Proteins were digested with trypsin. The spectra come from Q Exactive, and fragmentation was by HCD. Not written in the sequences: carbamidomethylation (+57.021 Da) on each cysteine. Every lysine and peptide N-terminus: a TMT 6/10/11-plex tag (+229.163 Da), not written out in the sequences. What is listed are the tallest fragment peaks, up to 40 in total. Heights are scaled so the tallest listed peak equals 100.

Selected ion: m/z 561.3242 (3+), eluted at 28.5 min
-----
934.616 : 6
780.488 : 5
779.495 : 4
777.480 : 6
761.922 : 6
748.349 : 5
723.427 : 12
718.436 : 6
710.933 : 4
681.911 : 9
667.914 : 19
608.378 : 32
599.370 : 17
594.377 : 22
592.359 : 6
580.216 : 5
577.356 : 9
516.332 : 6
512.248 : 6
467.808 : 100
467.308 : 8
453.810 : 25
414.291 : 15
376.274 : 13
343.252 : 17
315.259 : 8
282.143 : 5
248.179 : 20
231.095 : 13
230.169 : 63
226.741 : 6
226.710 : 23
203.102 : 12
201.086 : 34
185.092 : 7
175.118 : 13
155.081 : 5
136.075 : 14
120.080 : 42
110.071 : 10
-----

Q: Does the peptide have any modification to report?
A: No modification to report.

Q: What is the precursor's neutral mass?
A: 1680.951 Da, where the mass equals 3 times (m/z − 1.00728).

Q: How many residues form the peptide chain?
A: 11 amino acid residues.

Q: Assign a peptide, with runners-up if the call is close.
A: IAYKPPSFTEA
Match confidence: highly likely
Other possibilities: none close

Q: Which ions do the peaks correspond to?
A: [(120.080, "imm. F"), (136.075, "imm. Y"), (185.092, "internal-PS"), (201.086, "y2-H2O"), (203.102, "internal-TE-CO"), (230.169, "whole tag"), (231.095, "internal-TE"), (282.143, "internal-PPS"), (315.259, "a1"), (343.252, "b1"), (414.291, "b2"), (467.808, "b4++"), (516.332, "b5++"), (577.356, "b3"), (592.359, "internal-AYK"), (599.370, "b7-H2O++"), (608.378, "b7++"), (681.911, "b8++"), (723.427, "b9-H2O++"), (748.349, "y7"), (934.616, "b4")]

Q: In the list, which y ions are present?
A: y7.

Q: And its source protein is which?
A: Ribulose bisphosphate carboxylase small subunit 2B, chloroplastic (RBCS-2B, P10797), residues 171 to 181; the same sequence is also encoded elsewhere (other genes: 3).

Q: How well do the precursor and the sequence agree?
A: theoretical_mz=561.3237; error=+0.9 ppm.